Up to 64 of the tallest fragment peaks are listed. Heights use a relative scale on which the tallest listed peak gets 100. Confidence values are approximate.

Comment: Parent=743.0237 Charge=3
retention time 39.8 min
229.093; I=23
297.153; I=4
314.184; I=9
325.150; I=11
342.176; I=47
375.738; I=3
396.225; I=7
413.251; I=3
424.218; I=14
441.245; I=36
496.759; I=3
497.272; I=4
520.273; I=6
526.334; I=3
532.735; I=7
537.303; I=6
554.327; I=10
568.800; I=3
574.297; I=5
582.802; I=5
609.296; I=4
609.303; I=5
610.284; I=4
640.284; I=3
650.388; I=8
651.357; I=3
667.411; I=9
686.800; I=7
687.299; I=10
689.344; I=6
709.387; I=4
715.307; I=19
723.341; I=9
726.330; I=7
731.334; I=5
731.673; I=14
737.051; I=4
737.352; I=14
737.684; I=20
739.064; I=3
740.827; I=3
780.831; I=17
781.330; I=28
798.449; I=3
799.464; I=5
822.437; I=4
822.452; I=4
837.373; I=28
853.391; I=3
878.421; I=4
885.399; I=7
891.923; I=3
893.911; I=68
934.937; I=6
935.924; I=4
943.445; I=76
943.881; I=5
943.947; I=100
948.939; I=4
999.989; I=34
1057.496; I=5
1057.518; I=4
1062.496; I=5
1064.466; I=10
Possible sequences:
1) NNIVLLMGHGNPDENYNANK: high
Theoretical neutral mass: 2226.0488 Da | Precursor error: +0.2 ppm | Explained intensity: 81% | Cleavages seen: 10 of 19 | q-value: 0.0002 | Measured neutral mass: 2226.049 Da
Peak assignments: [(229.093, "b(2)"), (314.184, "a(3)"), (325.150, "b(3)-NH3"), (342.176, "b(3)"), (413.251, "a(4)"), (424.218, "b(4)-NH3"), (441.245, "b(4)"), (526.334, "a(5)"), (532.735, "y(9)(2+)"), (537.303, "b(5)-NH3"), (554.327, "b(5)"), (609.296, "y(5)"), (650.388, "b(6)-NH3"), (667.411, "b(6)"), (686.800, "y(12)(2+)"), (687.299, "y(12)(2+) isotope"), (715.307, "y(13)(2+)"), (723.341, "y(6)"), (737.352, "parent-NH3(3+)"), (737.684, "parent-NH3(3+) isotope"), (780.831, "y(14)(2+)"), (781.330, "y(14)(2+) isotope"), (798.449, "b(7)"), (837.373, "y(15)(2+)"), (885.399, "y(16)-NH3(2+)"), (893.911, "y(16)(2+)"), (934.937, "y(17)-NH3(2+)"), (943.445, "y(17)(2+)"), (943.947, "y(17)(2+) isotope"), (999.989, "y(18)(2+)"), (1064.466, "y(9)")]

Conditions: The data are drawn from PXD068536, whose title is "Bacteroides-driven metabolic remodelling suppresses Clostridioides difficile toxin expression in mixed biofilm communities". The biological source of the sample is Phocaeicola dorei CL02T00C15. Conditions of this sample: strain: CL02T00C15; medium: SAB+ broth. The digestion used trypsin. Measurements were performed with timsTOF Pro as the instrument.